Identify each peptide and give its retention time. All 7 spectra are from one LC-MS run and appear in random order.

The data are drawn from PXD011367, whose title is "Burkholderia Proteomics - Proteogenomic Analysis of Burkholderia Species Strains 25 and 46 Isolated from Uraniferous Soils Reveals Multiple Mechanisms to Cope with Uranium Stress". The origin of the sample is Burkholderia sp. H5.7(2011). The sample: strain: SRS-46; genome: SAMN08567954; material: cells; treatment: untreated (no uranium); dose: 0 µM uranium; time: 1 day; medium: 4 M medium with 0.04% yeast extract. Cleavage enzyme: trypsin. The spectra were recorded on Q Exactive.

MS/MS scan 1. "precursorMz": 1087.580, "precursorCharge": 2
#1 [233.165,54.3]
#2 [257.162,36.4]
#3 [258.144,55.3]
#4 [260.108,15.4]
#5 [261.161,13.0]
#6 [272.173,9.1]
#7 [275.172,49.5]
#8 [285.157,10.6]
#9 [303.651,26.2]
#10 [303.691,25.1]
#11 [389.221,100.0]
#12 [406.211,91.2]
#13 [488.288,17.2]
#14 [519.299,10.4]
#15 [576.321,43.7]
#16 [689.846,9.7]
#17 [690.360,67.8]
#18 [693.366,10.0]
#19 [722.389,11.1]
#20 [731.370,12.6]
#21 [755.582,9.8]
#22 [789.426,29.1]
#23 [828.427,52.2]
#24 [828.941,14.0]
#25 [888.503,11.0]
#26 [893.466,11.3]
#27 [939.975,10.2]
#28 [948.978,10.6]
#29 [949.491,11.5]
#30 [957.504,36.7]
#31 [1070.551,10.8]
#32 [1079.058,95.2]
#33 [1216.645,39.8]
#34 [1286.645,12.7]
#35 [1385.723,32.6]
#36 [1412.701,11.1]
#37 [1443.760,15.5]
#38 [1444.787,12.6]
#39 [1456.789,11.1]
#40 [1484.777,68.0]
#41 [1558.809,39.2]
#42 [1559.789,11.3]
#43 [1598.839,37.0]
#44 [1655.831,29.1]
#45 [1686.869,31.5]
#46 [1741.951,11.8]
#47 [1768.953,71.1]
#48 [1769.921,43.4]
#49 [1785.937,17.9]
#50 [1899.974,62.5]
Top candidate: FIQVQDQVGRDVVNGLMQK
Conf.: 0.99
Lower-ranked matches: -
Peak annotations: 233.17 -> a2 | 257.16 -> y2-H2O | 258.14 -> y2-NH3 | 260.11 -> MQ internal | 261.16 -> b2 | 275.17 -> y2 | 285.16 -> QVG internal | 389.22 -> b3 | 406.21 -> y3 | 488.29 -> b4 | 519.30 -> y4 | 576.32 -> y5 | 690.36 -> y6 | 693.37 -> b12 2+ | 722.39 -> y13 2+ | 731.37 -> b6 | 789.43 -> y7 | 828.43 -> b15 2+ | 888.50 -> y8 | 893.47 -> y16 2+ | 948.98 -> y17-NH3 2+ | 957.50 -> y17 2+ | 1079.06 -> parent-NH3 2+ | 1216.65 -> y11 | 1286.65 -> b11 | 1385.72 -> b12 | 1443.76 -> y13 | 1456.79 -> a13 | 1484.78 -> b13 | 1558.81 -> y14 | 1598.84 -> b14 | 1655.83 -> b15 | 1686.87 -> y15 | 1768.95 -> b16 | 1785.94 -> y16 | 1899.97 -> b17
Retention time: 44.1 min

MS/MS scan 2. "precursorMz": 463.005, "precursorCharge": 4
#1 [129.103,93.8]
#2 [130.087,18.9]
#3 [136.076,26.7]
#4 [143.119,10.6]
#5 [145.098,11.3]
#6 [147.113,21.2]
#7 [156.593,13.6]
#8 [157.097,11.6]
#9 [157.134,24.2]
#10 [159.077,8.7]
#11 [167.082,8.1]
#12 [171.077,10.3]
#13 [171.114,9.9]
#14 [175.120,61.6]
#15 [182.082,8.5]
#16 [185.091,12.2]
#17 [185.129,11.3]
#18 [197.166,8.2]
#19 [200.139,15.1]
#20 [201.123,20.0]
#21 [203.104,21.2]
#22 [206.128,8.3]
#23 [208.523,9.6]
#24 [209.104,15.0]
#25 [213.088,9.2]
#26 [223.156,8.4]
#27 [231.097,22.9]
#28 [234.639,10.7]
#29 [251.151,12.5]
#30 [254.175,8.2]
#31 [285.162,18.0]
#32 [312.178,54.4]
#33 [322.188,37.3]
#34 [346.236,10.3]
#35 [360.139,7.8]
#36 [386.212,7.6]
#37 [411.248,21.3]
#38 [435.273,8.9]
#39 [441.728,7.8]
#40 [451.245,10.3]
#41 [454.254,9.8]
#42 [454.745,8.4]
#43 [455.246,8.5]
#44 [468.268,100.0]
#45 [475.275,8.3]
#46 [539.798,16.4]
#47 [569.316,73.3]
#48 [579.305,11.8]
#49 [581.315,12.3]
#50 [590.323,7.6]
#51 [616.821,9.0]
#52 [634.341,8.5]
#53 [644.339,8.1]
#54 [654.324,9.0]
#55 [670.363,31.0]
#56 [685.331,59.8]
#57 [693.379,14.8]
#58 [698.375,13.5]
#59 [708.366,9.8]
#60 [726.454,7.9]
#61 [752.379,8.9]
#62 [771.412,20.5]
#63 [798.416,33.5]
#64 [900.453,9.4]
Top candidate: LAHIKGVTEETTTGVHR
Conf.: 0.99
Lower-ranked matches: -
Peak annotations: 129.10 -> GV-CO internal | 156.59 -> y2 2+ | 157.10 -> GV internal | 157.13 -> a2 | 159.08 -> TG internal | 175.12 -> y1 | 185.09 -> TT-H2O internal | 185.13 -> b2 | 201.12 -> VT internal | 203.10 -> TT internal | 206.13 -> y3 2+ | 209.10 -> AH internal | 213.09 -> TE-H2O internal | 223.16 -> HI-CO internal | 231.10 -> TE internal | 234.64 -> y4 2+ | 251.15 -> HI internal | 285.16 -> y5 2+ | 312.18 -> y2 | 322.19 -> b3 | 360.14 -> TEE internal | 386.21 -> y7 2+ | 411.25 -> y3 | 435.27 -> b4 | 441.73 -> y8-H2O 2+ | 451.25 -> y4-NH3 | 468.27 -> y4 | 475.28 -> b9 2+ | 539.80 -> b10 2+ | 569.32 -> y5 | 579.31 -> y16 3+ | 581.32 -> b11-H2O 2+ | 590.32 -> b11 2+ | 670.36 -> y6 | 771.41 -> y7 | 900.45 -> y8
Retention time: 25.1 min

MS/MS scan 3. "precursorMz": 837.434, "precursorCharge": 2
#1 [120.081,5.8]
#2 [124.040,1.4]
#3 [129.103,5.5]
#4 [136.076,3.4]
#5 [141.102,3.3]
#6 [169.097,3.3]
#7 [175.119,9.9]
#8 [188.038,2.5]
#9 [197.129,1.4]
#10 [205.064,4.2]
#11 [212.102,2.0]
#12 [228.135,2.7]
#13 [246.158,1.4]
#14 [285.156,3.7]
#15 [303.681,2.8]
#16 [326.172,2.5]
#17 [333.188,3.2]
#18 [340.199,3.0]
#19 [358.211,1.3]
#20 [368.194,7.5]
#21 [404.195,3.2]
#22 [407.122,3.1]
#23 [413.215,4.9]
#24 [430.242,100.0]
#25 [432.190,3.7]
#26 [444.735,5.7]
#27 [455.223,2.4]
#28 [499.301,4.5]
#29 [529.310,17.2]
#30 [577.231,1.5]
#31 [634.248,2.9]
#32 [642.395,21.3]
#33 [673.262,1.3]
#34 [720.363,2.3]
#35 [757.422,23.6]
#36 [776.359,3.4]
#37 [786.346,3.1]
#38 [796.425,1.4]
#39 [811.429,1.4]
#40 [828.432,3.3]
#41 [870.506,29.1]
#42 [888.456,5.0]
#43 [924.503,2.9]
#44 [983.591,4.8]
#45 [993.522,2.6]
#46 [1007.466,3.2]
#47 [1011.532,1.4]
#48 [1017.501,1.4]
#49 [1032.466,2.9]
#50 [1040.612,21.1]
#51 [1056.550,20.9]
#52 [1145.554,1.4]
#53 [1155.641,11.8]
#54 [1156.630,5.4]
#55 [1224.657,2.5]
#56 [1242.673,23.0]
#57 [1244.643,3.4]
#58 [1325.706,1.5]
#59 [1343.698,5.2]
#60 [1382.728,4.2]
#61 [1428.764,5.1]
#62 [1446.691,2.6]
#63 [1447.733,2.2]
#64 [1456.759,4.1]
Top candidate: AGVGM(ox)SDGLLDLVPSAR
Conf.: 0.99
Lower-ranked matches: -
Peak annotations: 175.12 -> y1 | 197.13 -> VP internal | 205.06 -> GM(ox) internal | 228.14 -> b3 | 246.16 -> y2 | 285.16 -> b4 | 333.19 -> y3 | 368.19 -> b5-CH4SO | 404.20 -> a5 | 407.12 -> GM(ox)SD internal | 413.22 -> y4-NH3 | 430.24 -> y4 | 432.19 -> b5 | 455.22 -> b6-CH4SO | 529.31 -> y5 | 634.25 -> b7 | 642.40 -> y6 | 673.26 -> b8-H2O | 757.42 -> y7 | 786.35 -> b9-H2O | 828.43 -> parent-H2O 2+ | 870.51 -> y8 | 983.59 -> y9 | 1032.47 -> b11 | 1040.61 -> y10 | 1145.55 -> b12 | 1155.64 -> y11 | 1224.66 -> y12-H2O | 1242.67 -> y12 | 1325.71 -> y13-CH4SO | 1382.73 -> y14-CH4SO
Likely interfering peptide: VTERPEVISFAGGLPAPATFPAER, charge 3, m/z 838.12; its peaks: 811.43 -> b7 | 888.46 -> y8 | 1056.55 -> y10 | 1343.70 -> b13
Retention time: 46.2 min

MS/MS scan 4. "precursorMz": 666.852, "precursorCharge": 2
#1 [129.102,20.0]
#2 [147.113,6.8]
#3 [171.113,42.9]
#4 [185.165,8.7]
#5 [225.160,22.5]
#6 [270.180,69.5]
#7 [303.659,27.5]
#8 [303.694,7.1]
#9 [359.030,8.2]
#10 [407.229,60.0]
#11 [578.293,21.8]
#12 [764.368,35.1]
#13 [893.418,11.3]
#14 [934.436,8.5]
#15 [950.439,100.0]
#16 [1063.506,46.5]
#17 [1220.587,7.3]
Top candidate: LGVLGDWANPYK
Conf.: 0.99
Lower-ranked matches: -
Peak annotations: 129.10 -> y1-H2O | 147.11 -> y1 | 171.11 -> b2 | 270.18 -> b3 | 407.23 -> y3 | 893.42 -> y7 | 950.44 -> y8 | 1063.51 -> y9
Retention time: 45.2 min

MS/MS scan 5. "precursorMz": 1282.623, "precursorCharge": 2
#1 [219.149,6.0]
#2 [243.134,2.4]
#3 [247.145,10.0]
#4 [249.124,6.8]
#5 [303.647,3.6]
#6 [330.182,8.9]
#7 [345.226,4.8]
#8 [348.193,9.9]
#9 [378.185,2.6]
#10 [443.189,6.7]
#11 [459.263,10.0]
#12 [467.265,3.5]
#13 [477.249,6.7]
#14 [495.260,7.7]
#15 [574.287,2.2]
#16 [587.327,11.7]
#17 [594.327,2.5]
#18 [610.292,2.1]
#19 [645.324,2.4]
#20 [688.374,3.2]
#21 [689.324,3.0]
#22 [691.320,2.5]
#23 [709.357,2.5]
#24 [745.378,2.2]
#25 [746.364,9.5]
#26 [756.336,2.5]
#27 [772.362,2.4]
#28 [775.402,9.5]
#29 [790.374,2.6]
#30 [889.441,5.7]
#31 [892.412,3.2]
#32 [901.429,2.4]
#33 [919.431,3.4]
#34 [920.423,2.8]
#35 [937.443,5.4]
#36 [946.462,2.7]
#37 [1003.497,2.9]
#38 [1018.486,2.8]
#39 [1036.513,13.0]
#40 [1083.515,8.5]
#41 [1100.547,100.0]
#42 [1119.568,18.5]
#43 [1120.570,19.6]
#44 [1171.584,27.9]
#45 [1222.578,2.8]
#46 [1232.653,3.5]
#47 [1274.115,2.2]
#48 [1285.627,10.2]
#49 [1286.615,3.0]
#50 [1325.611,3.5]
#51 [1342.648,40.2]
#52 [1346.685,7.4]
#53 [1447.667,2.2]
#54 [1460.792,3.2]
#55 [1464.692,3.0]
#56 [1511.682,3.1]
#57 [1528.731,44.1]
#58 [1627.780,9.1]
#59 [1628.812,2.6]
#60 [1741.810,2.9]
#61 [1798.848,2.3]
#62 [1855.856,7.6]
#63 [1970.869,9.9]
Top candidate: VFTFVDGGNVWGNAPGGNSTGANGLR
Conf.: 0.99
Lower-ranked matches: -
Peak annotations: 219.15 -> a2 | 247.15 -> b2 | 249.12 -> FT internal | 330.18 -> b3-H2O | 345.23 -> y3 | 348.19 -> b3 | 459.26 -> y4 | 467.27 -> a4 | 477.25 -> b4-H2O | 495.26 -> b4 | 587.33 -> y6 | 594.33 -> b5 | 688.37 -> y7 | 709.36 -> b6 | 775.40 -> y8 | 889.44 -> y9 | 919.43 -> b9-H2O | 920.42 -> b9-NH3 | 937.44 -> b9 | 946.46 -> y10 | 1003.50 -> y11 | 1018.49 -> b10-H2O | 1036.51 -> b10 | 1083.52 -> y12-NH3 | 1100.55 -> y12 | 1171.58 -> y13 | 1222.58 -> b11 | 1274.12 -> parent-NH3 2+ | 1285.63 -> y14 | 1325.61 -> y15-NH3 | 1342.65 -> y15 | 1447.67 -> b14-NH3 | 1464.69 -> b14 | 1511.68 -> y16-NH3 | 1528.73 -> y16 | 1627.78 -> y17 | 1741.81 -> y18 | 1798.85 -> y19 | 1855.86 -> y20
Likely interfering peptide: IELSSSQQTEINLPYITADASGPK, charge 2, m/z 1281.66; its peaks: 243.13 -> b2 | 574.29 -> y6 | 645.32 -> y7 | 745.38 -> b7 | 746.36 -> y8 | 1119.57 -> y11 | 1232.65 -> y12
Retention time: 47.8 min

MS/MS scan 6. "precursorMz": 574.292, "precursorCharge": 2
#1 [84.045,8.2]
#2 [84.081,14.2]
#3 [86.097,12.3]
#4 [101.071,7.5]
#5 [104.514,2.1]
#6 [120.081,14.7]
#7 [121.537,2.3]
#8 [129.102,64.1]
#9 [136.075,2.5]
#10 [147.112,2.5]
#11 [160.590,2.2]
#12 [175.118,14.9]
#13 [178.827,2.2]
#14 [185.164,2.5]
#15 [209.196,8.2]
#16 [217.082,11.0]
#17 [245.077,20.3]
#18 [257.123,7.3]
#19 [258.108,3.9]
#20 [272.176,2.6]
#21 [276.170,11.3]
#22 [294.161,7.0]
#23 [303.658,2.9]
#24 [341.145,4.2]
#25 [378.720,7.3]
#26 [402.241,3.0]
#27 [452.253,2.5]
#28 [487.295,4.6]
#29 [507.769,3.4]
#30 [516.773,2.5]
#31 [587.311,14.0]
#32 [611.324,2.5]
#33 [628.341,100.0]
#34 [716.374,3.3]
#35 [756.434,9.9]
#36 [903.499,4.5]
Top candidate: DEFKPENIR
Conf.: 0.99
Lower-ranked matches: -
Peak annotations: 84.05 -> imm. E-H2O | 84.08 -> imm. K-NH3 | 86.10 -> imm. L/I | 120.08 -> imm. F | 175.12 -> y1 | 217.08 -> a2 | 245.08 -> b2 | 276.17 -> FK internal | 341.15 -> PEN internal | 378.72 -> y6 2+ | 402.24 -> y3 | 452.25 -> y7 2+ | 507.77 -> y8-H2O 2+ | 516.77 -> y8 2+ | 628.34 -> y5 | 756.43 -> y6 | 903.50 -> y7
Retention time: 27.8 min

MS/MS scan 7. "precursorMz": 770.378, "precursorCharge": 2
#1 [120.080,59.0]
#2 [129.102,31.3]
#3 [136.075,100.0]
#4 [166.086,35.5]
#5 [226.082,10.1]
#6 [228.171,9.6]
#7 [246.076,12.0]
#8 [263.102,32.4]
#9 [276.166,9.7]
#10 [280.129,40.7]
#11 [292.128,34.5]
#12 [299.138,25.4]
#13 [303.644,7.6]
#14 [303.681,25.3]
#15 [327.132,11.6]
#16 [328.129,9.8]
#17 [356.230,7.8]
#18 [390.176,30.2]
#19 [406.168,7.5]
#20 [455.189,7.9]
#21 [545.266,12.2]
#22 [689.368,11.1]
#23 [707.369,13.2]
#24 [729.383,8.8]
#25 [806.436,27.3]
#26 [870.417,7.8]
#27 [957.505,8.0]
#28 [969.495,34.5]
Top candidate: VKQTSYVYYQNF
Conf.: 0.99
Lower-ranked matches: -
Peak annotations: 120.08 -> imm. F | 136.08 -> imm. Y | 166.09 -> y1 | 228.17 -> b2 | 263.10 -> y2-NH3 | 280.13 -> y2 | 292.13 -> YQ internal | 299.14 -> YY-CO internal | 327.13 -> YY internal | 356.23 -> b3 | 390.18 -> y3-H2O | 406.17 -> YQN internal | 455.19 -> YYQ internal | 689.37 -> b6-H2O | 707.37 -> b6 | 806.44 -> b7 | 969.50 -> b8
Retention time: 38.4 min